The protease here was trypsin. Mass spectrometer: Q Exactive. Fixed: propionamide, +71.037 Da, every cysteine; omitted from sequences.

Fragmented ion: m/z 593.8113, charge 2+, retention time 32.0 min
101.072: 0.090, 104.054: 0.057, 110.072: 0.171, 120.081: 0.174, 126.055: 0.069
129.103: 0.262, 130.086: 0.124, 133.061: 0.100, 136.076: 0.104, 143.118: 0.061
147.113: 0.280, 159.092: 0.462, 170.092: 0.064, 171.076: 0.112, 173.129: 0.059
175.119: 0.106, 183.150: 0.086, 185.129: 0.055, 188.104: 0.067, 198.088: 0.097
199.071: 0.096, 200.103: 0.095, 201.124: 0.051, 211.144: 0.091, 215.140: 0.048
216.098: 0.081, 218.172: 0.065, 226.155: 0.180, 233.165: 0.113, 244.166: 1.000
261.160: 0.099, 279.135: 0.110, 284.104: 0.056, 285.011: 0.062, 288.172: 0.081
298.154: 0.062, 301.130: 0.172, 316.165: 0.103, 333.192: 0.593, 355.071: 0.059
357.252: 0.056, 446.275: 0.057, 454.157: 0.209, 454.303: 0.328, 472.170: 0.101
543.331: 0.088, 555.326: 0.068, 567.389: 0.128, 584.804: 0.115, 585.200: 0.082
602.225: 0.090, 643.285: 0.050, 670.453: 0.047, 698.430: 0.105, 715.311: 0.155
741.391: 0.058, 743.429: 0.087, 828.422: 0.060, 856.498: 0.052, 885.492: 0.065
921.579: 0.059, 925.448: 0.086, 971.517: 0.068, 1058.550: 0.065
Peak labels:
147.11 y1
244.17 y2
357.25 y3
454.30 y4
567.39 y5
698.43 y6
856.50 y8
971.52 y9
1058.55 y10
216.10 b2
129.10 y1-H2O
130.09 y1-NH3
226.16 y2-H2O
198.09 b2-H2O
199.07 b2-NH3
472.17 b5-NH3
602.23 b6-H2O
715.31 b7-H2O
925.45 b9-H2O
101.07 a1
188.10 a2
584.80 precursor-H2O++
104.05 imm. M
Best candidate: QSDGTMLPLPK
Confidence: confident, 99%
Mods: none
Calculated mass: 1185.6064 Da
Matched intensity: 45%
Bonds covered: 9 of 10
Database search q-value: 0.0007
Measured neutral mass: 1185.608 Da